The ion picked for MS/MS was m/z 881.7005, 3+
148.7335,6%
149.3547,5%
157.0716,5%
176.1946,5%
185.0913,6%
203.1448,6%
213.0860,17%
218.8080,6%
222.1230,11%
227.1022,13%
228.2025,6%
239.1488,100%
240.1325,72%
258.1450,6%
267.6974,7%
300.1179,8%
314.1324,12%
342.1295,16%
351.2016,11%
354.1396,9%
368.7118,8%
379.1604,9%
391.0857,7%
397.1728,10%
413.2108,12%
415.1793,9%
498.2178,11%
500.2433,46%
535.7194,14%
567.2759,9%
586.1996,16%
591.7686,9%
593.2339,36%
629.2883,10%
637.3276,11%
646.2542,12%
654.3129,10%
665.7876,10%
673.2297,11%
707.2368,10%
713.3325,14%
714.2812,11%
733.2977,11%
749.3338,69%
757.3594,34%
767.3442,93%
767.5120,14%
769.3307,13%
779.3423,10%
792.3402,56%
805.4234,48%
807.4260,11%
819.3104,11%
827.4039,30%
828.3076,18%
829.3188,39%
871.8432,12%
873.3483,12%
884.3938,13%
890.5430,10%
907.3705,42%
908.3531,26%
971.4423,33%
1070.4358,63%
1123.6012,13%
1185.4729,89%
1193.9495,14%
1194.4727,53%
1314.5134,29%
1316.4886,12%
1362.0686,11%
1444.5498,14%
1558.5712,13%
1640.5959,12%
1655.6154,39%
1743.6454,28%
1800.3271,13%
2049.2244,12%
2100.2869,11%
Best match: QKPESTTESPDEEDYDYESHEK - 99%
Chemical formula: C110H159N27O49 | Theoretical neutral mass: 2642.0780 Da | Precursor error: +0.6 ppm | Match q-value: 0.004 | Order not shown by the fragments: Q1-K2, P3-E8, D11-E12, H20-K22
Peak assignments:
y3: 413.2108
y4: 500.2433
y5: 629.2883
y6: 792.3402
y7: 907.3705
y8: 1070.4358
y8++: 535.7194
y9: 1185.4729
y9++: 593.2339
y10: 1314.5134
y12: 1558.5712
y13: 1655.6154
y13++: 828.3076
y14++: 871.8432
y20++: 1193.9495
y2-H2O: 258.1450
y13-H2O++: 819.3104
b2-H2O: 239.1488
b2-NH3: 240.1325
b6-NH3: 654.3129
b8-NH3: 884.3938
b9-NH3: 971.4423
b11-H2O++: 591.7686
internal-SP: 185.0913
internal-PD: 213.0860
internal-PE: 227.1022
internal-SPD: 300.1179
internal-PES: 314.1324
internal-PDE: 342.1295
internal-ESH: 354.1396
internal-PEST: 415.1793

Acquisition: Source organism: Rattus norvegicus. Experimental condition: material: beta cell line (insulinoma cells); extract: anti-FLAG co-immunoprecipitate, on-bead tryptic digest. Enzyme used for proteolysis: trypsin. Data were collected with HCD fragmentation on Q Exactive.